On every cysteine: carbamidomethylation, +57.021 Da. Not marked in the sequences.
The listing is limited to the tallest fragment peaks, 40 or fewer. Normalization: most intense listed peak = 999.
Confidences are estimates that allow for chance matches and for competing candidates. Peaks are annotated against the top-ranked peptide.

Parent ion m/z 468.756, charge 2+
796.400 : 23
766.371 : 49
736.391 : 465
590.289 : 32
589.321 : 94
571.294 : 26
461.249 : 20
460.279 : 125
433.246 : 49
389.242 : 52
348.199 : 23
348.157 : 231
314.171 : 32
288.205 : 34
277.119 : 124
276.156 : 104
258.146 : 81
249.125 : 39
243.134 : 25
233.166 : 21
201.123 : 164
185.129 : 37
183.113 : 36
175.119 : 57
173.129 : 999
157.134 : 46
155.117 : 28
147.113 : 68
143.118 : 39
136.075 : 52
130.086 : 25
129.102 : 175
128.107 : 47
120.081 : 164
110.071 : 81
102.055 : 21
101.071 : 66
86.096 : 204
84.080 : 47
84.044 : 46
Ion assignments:
  173.129 a2
  736.391 y6
  348.157 int. FEA
  86.096 immonium L/I
  129.102 y1-H2O
  120.081 immonium F
  201.123 b2
  460.279 y4
  277.119 int. FE
  276.156 y2
  589.321 y5
  258.146 y2-H2O
  147.113 y1
  389.242 y3
  84.080 immonium K-NH3
  84.044 immonium E-H2O
  157.134 int. AL-CO
  249.125 int. FE-CO
  185.129 int. AL
  183.113 b2-H2O
  314.171 int. EAL
  130.086 y1-NH3
  243.134 int. LE
  348.199 b3
  102.055 immonium E
Candidates, best first:
- TVFEALEK (confidence 99%)
Modified residues: none; Monoisotopic mass: 935.4964 Da; Intensity explained: 85%; Bond coverage: 6 of 7; Protein match: Uncharacterized protein (TGME49_266435, S8G7E2)

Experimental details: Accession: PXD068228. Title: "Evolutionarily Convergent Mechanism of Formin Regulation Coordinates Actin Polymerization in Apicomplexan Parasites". Sample: Toxoplasma gondii ME49. Sample conditions: strain: ME49; extract: in-gel tryptic digest. Cleavage enzyme: trypsin. The measurements were made on Orbitrap Eclipse.